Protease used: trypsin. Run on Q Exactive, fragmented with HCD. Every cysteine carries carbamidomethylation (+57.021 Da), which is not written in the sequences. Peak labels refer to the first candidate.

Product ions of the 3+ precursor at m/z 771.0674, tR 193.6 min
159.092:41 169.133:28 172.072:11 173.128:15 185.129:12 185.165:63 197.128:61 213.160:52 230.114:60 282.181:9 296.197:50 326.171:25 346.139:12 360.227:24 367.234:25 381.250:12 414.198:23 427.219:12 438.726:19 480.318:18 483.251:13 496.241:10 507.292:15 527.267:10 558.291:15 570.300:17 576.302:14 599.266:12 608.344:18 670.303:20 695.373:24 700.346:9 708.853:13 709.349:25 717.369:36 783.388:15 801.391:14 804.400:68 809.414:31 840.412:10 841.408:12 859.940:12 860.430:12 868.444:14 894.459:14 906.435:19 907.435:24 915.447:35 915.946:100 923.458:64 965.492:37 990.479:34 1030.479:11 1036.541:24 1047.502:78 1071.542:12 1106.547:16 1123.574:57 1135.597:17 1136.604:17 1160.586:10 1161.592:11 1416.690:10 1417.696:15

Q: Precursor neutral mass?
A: 2310.180 Da = 3 × (m/z − 1.00728).

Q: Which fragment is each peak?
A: 507.292 is y4+, 608.344 is y5+ +T, 695.373 is y6+ +S, 809.414 is y7+ +N, 923.458 is y8+ +N, 1036.541 is y9+ +L, 1123.574 is y10+ +S, 868.444 is y16++, 700.346 is y19+++ +FSE, 213.160 is b2+ +LV, 360.227 is b3+ +F, 576.302 is b5+ +SE, 906.435 is y8-NH3+, 1106.547 is y10-NH3+, 859.940 is y16-NH3++, 558.291 is b5-H2O+, 1071.542 is b10-H2O+, 185.165 is a2+, 326.171 is internal PLD, 427.219 is internal SEPL

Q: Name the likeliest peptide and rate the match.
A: LVFSEPLDTSVSLNNSTFNVK
Conf.: 0.99
Other candidates: none in contention